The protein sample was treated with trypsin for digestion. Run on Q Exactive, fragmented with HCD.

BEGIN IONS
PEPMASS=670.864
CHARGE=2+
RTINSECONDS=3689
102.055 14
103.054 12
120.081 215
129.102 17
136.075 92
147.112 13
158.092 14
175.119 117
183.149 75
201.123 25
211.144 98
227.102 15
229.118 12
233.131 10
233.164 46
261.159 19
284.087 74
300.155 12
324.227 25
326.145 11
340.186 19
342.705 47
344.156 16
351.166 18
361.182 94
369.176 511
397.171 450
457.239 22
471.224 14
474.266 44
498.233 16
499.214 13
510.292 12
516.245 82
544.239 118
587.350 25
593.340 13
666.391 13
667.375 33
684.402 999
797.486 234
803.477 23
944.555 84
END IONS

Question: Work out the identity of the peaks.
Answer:
- y1 +R, 175.119
- y3 +GE, 361.182
- y4 +I, 474.266
- y5 +L, 587.350
- y6 +P, 684.402
- y6^2, 342.705
- y7 +I, 797.486
- y8 +F, 944.555
- b3 +[Gln->pyro-Glu]-QGD, 284.087
- b4 +L, 397.171
- b5 +F, 544.239
- y1-NH3, 158.092
- y3-NH3, 344.156
- y4-NH3, 457.239
- y6-H2O, 666.391
- y6-NH3, 667.375
- a4, 369.176
- a5, 516.245
- internal IP-CO, 183.149
- internal DL-CO, 201.123
- internal IP, 211.144
- internal DL, 229.118
- internal LF-CO, 233.164
- internal LF, 261.159
- internal IGE, 300.155
- internal IPL, 324.227
- internal PLIGE, 510.292
- immonium E, 102.055
- immonium F, 120.081

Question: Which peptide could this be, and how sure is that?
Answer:
1. [Gln->pyro-Glu]-QGDLFIPLIGER | 99%

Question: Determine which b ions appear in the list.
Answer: b3, b4 and b5.

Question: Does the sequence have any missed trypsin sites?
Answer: Count: 0.

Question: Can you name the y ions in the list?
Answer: y1, y3, y4, y5, y6, y7 and y8.

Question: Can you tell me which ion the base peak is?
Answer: The identity of the m/z 684.402 peak is y6: the last 6 residues (PLIGER), charge 1+.